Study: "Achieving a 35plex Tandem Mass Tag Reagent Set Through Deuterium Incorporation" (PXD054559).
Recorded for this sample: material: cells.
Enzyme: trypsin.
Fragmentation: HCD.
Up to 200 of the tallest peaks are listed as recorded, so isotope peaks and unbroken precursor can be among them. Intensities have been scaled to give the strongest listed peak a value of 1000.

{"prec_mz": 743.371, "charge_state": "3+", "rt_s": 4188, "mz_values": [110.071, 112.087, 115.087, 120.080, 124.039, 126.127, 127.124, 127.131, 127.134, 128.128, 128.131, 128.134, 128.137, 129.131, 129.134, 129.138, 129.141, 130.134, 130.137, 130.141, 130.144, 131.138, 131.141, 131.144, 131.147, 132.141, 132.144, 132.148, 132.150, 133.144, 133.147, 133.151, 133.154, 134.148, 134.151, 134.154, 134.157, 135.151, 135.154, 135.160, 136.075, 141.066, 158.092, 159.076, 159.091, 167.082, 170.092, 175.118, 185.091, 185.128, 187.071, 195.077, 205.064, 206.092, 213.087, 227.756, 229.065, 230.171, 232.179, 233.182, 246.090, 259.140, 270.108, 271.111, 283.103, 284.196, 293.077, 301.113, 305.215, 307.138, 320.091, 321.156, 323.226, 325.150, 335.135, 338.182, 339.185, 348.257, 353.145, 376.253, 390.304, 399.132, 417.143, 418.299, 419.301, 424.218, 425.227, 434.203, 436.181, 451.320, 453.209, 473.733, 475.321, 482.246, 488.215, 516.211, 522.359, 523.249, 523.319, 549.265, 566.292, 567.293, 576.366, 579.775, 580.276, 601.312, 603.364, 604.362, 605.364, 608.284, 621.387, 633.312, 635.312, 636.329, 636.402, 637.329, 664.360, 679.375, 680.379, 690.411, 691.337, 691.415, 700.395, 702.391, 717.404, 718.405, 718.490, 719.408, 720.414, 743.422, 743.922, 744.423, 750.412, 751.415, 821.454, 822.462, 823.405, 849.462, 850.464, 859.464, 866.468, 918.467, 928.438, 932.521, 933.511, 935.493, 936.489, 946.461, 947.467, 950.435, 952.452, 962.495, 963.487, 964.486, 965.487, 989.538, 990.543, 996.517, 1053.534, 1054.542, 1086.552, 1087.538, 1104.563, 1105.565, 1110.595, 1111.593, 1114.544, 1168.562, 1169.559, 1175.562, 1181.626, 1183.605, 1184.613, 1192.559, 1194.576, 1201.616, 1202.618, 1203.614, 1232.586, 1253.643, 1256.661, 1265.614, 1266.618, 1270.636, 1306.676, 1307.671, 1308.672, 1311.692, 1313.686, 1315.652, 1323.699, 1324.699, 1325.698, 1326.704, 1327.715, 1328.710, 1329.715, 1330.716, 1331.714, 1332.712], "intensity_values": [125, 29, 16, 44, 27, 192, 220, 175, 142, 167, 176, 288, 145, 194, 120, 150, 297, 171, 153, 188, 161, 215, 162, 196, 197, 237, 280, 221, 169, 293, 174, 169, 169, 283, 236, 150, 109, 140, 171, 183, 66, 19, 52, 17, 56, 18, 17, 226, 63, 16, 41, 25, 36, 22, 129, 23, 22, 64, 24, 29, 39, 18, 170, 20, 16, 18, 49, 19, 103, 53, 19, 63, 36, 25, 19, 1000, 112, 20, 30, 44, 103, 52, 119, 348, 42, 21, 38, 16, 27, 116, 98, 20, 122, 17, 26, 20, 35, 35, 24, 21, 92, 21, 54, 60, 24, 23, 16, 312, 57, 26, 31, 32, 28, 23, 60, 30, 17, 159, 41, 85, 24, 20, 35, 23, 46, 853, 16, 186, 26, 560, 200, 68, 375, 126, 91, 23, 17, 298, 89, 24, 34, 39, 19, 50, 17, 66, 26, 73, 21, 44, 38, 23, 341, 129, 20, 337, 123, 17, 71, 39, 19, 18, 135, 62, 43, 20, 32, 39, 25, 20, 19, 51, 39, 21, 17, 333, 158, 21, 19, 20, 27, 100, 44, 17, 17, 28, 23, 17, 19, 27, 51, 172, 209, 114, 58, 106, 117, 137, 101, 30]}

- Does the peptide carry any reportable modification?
  Yes; a TMTpro tag on the N-terminus and oxidation on M10.

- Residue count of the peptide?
  Length: 17 residues.

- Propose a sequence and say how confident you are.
  1. [TMTpro]-IGENMNPDGM[Oxidation]VALLDYR (prob. 0.99)

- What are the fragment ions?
  immonium R-NH3 at 112.087 | reporter at 126.127 | reporter at 127.124 | reporter at 127.131 | reporter at 127.134 | reporter at 128.128 | reporter at 128.131 | reporter at 128.134 | reporter at 128.137 | reporter at 129.131 | reporter at 129.134 | reporter at 129.138 | reporter at 129.141 | reporter at 130.134 | reporter at 130.137 | reporter at 130.141 | reporter at 130.144 | reporter at 131.138 | reporter at 131.141 | reporter at 131.144 | reporter at 131.147 | reporter at 132.141 | reporter at 132.144 | reporter at 132.148 | reporter at 132.150 | reporter at 133.144 | reporter at 133.147 | reporter at 133.151 | reporter at 133.154 | reporter at 134.148 | reporter at 134.151 | reporter at 134.154 | reporter at 134.157 | reporter at 135.151 | reporter at 135.154 | reporter at 135.160 | immonium Y at 136.075 | y1-NH3 at 158.092 | int(GE-CO) at 159.076 | y1 at 175.118 | int(PD-CO) at 185.091 | int(AL) at 185.128 | int(GE) at 187.071 | int(GM[Oxidation]) at 205.064 | int(PD) at 213.087 | int(NM) at 246.090 | int(PDG) at 270.108 | int(PDG) isotope at 271.111 | int(GEN-H2O) at 283.103 | int(VAL) at 284.196 | int(GEN) at 301.113 | tag ion at 305.215 | int(DGM[Oxidation]) at 320.091 | y2-NH3 at 321.156 | y2 at 338.182 | y2 isotope at 339.185 | a1 at 390.304 | int(PDGM[Oxidation]) at 417.143 | b1 at 418.299 | b1 isotope at 419.301 | y3-NH3 at 436.181 | y3 at 453.209 | b2 at 475.321 | int(PDGM[Oxidation]V) at 516.211 | y4-NH3 at 549.265 | y4 at 566.292 | y4 isotope at 567.293 | a3 at 576.366 | y11-CH4SO^2 at 601.312 | b3 at 604.362 | b3 isotope at 605.364 | y11^2 at 633.312 | y5 at 679.375 | y5 isotope at 680.379 | a4 at 690.411 | a4 isotope at 691.415 | b4-H2O at 700.395 | b4 at 718.405 | b4 isotope at 719.408 | b4 2nd isotope at 720.414 | y6 at 750.412 | y6 isotope at 751.415 | y8-CH4SO at 932.521 | a6 at 935.493 | a6 isotope at 936.489 | b6-NH3 at 946.461 | b6-NH3 isotope at 947.467 | b6 at 963.487 | b6 isotope at 964.486 | b6 2nd isotope at 965.487 | y9-CH4SO at 989.538 | y9-CH4SO isotope at 990.543 | y8 at 996.517 | y9 at 1053.534 | y9 isotope at 1054.542 | y10-CH4SO at 1104.563 | y10-CH4SO isotope at 1105.565 | precursor^2 at 1114.544 | y10 at 1168.562 | y10 isotope at 1169.559 | b8 at 1175.562 | y11-CH4SO at 1201.616 | y11-CH4SO isotope at 1202.618 | y11-CH4SO 2nd isotope at 1203.614 | b9 at 1232.586 | y11 at 1265.614 | y11 isotope at 1266.618 | y12-CH4SO at 1315.652

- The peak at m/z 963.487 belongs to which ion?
  m/z 963.487 is due to b6, that is, the first 6 residues (IGENMN), charge 1+.

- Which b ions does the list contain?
  b1, b2, b3, b4, b6, b8 and b9.

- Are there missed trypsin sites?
  Missed cleavages: none.